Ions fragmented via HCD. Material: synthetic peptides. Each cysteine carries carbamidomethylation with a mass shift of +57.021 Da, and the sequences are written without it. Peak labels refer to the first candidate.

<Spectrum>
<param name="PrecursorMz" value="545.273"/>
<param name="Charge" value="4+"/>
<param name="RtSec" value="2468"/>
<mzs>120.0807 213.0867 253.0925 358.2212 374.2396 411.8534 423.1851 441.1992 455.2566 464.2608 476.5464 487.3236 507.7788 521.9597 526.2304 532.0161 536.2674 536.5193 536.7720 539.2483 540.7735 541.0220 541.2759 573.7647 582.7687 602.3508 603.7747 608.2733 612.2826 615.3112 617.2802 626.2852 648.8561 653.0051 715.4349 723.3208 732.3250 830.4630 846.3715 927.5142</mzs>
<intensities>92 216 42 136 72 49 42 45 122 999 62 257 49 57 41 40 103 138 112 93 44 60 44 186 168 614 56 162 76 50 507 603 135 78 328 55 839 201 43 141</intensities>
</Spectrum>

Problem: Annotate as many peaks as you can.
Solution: 374.2396: y(3) +NLK, 487.3236: y(4) +L, 602.3508: y(5) +D, 715.4349: y(6) +L, 358.2212: y(6)++, 830.4630: y(7) +D, 927.5142: y(8) +P, 464.2608: y(8)++, 507.7788: y(9)++ +S, 253.0925: b(2) +DH, 539.2483: b(9)++, 582.7687: b(10)++ +S, 626.2852: b(11)++ +S, 732.3250: b(13)++ +PD, 455.2566: y(8)-H2O++, 573.7647: b(10)-H2O++, 617.2802: b(11)-H2O++, 723.3208: b(13)-H2O++, 540.7735: parent-H2O++++, 541.0220: parent-NH3++++, 213.0867: int PD, 423.1851: int TFSS, 441.1992: int PDLD, 120.0807: imm F, 541.2759: parent-NH3++++ iso1

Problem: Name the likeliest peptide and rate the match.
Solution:
1. DHKVGYETFSSPDLDLNLK (0.99)

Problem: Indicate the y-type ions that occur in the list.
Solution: y3, y4, y5, y6, y7, y8 and y9.

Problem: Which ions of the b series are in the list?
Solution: b2, b9, b10, b11 and b13.

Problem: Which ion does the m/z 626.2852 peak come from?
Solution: Ion b(11)++ is the peak at m/z 626.2852: the first 11 residues (DHKVGYETFSS), charge 2+.